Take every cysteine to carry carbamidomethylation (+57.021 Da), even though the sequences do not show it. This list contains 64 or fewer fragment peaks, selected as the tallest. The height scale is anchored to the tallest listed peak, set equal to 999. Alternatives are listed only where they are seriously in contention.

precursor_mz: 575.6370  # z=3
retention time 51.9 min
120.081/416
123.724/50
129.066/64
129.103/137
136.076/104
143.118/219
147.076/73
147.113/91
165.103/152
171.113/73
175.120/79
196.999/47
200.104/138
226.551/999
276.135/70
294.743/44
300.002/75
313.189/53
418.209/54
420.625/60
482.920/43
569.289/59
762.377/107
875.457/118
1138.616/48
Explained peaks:
- F immonium, 120.081
- Y immonium, 136.076
- y1, 175.120
- b2, 276.135
- int. AQI, 313.189
- y4, 418.209
- y10(2+), 569.289
- y7, 762.377
- y8, 875.457
Candidates, best first:
  FQAQIYVLTKDEGGR (confidence 90%)
PTMs: none | Formula: C77H121N21O24 | Mass error: -0.1 ppm | Backbone bonds with an ion: 6 of 14 | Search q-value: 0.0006 | Neutral mass: 1723.889 Da | Order not shown by the fragments: F1-Q2, A3-I5, Y6-V7, T9-D11, E12-G14

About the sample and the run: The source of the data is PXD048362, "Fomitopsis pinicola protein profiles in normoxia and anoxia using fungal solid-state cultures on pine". Source species: Fomitopsis pinicola. Digestion protease: trypsin. What were the spectra measured on? Orbitrap Exploris 480.